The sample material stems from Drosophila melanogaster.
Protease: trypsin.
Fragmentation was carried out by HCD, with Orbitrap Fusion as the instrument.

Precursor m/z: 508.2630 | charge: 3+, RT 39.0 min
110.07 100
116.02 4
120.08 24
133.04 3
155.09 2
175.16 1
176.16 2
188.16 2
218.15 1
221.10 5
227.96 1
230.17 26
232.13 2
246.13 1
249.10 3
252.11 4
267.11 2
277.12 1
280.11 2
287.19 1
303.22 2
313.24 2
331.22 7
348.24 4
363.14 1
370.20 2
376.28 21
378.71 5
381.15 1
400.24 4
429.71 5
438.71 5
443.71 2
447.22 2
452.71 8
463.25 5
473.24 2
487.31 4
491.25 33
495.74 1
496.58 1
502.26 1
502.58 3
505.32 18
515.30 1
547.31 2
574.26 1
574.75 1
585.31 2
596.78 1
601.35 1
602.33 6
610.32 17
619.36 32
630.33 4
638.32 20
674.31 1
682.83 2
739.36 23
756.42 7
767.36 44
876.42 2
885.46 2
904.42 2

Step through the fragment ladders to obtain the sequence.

Given a precursor m/z of 508.2630 and a charge of 3+, the neutral mass equals 1521.767 Da.

y series read C-terminus first; origin at water plus a proton (19.018):
y1 376.28: +357.26 = K(+229.16)
y2 505.32: +129.04 = E
y3 619.36: +114.04 = N
y4 756.42: +137.06 = H
y5 885.46: +129.04 = E
Step from the final y ion to the whole peptide (MH+): 637.31 = a gap that this step does not resolve

Take a proton (1.007) as the start and read the b series from the N-terminus:
b1 331.22: +330.21 = T with the terminal +229.16
b2 491.25: +160.03 = C(+57.02)
b3 638.32: +147.07 = F
b4 767.36: +129.04 = E
b5 904.42: +137.06 = H
MH+ minus water minus the last b ion: 600.34 = a gap that this step does not resolve

The match is [+229.1629]-TC[+57.0215]FEHNEK[+229.1629] (calculated mass 1521.765 Da).

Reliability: confident
Annotation:
* 110.07 = imm. H
* 767.36 = b4+
* 491.25 = b2+
* 619.36 = y3+
* 230.17 = whole tag
* 120.08 = imm. F
* 739.36 = a4+
* 376.28 = y1+
* 638.32 = b3+
* 505.32 = y2+
* 610.32 = a3+
* 452.71 = b5++
* 331.22 = b1+
* 756.42 = y4+
* 602.33 = y3-NH3+
* 378.71 = y4++
* 463.25 = a2+
* 487.31 = y2-H2O+
* 252.11 = internal-HN
* 133.04 = imm. C(cam)
* 502.58 = precursor-NH3+++
* 249.10 = internal-EH-H2O
* 904.42 = b5+
* 267.11 = internal-EH
* 303.22 = a1+
* 370.20 = y4-NH3++
* 876.42 = a5+
* 443.71 = b5-H2O++
* 473.24 = b2-H2O+
* 885.46 = y5+
* 601.35 = y3-H2O+
* 502.26 = precursor-H2O+++
* 363.14 = internal-EHN-H2O
* 574.26 = b7++
* 596.78 = y7++
* 277.12 = internal-FE
* 381.15 = internal-EHN